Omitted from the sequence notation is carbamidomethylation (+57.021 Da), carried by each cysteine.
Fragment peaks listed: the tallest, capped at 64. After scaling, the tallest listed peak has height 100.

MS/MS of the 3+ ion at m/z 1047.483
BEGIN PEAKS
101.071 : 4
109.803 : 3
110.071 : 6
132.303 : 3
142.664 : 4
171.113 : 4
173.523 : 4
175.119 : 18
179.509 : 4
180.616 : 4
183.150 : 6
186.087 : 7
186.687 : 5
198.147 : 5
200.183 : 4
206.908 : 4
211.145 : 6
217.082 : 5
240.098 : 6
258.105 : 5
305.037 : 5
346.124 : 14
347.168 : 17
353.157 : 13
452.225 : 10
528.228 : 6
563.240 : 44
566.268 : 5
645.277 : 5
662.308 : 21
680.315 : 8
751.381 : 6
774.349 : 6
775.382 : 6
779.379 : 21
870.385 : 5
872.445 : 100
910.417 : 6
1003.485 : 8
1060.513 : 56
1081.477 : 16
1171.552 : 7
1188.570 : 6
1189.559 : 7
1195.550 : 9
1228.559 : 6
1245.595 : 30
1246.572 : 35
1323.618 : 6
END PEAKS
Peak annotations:
- 175.119: y1 +R
- 347.168: y3 +GD
- 563.240: y5 +SE
- 662.308: y6 +V
- 775.382: y7 +L
- 872.445: y8 +P
- 1003.485: y9 +M
- 1060.513: y10 +G
- 1188.570: y11 +Q
- 1245.595: y12 +G
- 353.157: b3 +SQH
- 452.225: b4 +V
- 566.268: b5 +N
- 680.315: b7 +GG
- 779.379: b8 +V
- 910.417: b9 +M
- 1081.477: b11 +NG
- 1323.618: b13 +LE
- 645.277: y6-NH3
- 1171.552: y11-NH3
- 1228.559: y12-NH3
- 751.381: a8
- 171.113: GL internal
- 183.150: PL-CO internal
- 186.087: GQ internal
- 211.145: PL internal
- 217.082: SE internal
- 346.124: SEE internal
- 101.071: immonium Q
- 110.071: immonium H
Proposed peptide: SQHVNGGVMNGLEQSEEVGQGMPLVSEGDR
Estimated confidence: confident
PTMs: none | Calculated mass: 3139.4299 Da | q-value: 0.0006 | Precursor neutral mass: 3139.427 Da | Residues the ladder does not order: S1-H3, N10-G11, L12-E13, Q14-V18, S26-E27, G28-D29

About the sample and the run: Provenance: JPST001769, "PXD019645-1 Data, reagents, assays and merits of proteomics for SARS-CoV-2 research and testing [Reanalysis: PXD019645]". The peptides result from digestion with trypsin. Measured on Orbitrap Fusion Lumos.